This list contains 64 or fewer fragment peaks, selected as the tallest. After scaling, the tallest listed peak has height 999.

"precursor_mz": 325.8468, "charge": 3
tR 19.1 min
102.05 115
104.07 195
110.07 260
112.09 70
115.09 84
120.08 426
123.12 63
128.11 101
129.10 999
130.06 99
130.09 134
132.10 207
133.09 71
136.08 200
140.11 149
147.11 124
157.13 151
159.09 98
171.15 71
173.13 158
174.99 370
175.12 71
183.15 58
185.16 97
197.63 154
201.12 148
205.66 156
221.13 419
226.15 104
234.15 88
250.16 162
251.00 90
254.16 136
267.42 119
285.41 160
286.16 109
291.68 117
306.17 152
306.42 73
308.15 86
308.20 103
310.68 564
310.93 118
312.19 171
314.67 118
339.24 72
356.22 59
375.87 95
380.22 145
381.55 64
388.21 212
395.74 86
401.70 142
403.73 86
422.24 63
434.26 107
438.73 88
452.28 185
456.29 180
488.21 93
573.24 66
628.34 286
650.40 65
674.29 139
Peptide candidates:
- VTFGHSLSK, probability 99%
PTMs: none | Chemical formula: C44H70N12O13 | Error: +0.0 ppm | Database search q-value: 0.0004 | Source protein: Lymphocyte antigen 6E (LY6E, Q16553) | Species: Homo sapiens | Observed mass: 974.519 Da | Order not shown by the fragments: S6-L7
What each peak is: 129.10 is y1-H2O, 120.08 is imm F, 628.34 is y6, 110.07 is imm H, 388.21 is y7 2+, 173.13 is a2, 201.12 is b2, 130.09 is y1-NH3, 147.11 is y1, 314.67 is y6 2+, 286.16 is y5 2+, 434.26 is y4, 438.73 is y8 2+, 234.15 is y2

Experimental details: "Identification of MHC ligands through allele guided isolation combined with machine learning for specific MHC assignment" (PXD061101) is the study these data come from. The sample comes from Homo sapiens. The spectra come from peptides that were not subjected to protease digestion. Note that the data were acquired on Q Exactive with HCD fragmentation.